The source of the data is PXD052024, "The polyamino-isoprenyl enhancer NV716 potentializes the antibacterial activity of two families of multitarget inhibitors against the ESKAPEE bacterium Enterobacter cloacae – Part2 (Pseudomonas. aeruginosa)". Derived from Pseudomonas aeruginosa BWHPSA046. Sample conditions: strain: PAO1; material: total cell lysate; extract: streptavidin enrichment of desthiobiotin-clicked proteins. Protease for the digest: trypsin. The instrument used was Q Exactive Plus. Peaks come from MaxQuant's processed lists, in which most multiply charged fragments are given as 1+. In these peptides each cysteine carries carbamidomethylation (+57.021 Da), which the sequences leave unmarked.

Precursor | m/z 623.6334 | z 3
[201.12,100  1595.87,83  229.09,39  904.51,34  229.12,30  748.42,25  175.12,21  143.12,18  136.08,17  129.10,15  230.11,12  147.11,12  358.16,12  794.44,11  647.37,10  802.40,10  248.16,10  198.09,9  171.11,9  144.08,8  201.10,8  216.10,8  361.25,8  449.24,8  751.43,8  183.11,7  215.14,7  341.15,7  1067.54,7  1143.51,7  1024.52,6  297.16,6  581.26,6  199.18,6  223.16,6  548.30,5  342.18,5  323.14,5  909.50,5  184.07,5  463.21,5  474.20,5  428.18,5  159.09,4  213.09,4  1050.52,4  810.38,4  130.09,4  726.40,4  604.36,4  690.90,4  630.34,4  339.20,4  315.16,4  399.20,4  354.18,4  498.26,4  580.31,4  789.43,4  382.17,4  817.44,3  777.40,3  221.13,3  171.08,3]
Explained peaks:
y1-H2O	129.10
y1-NH3	130.09
y1	147.11
a2	201.12
b2	229.12
y2	248.16
b3	358.16
y3	361.25
y5-NH3	630.34
y5	647.37
y6	794.44
y9-NH3	1050.52
y9	1067.54
Top hit: DLETQSQDGTFDK[Carbamyl]LTK
ID confidence: likely, 80%
Other possibilities: another sequence or form [unlikely, 20%]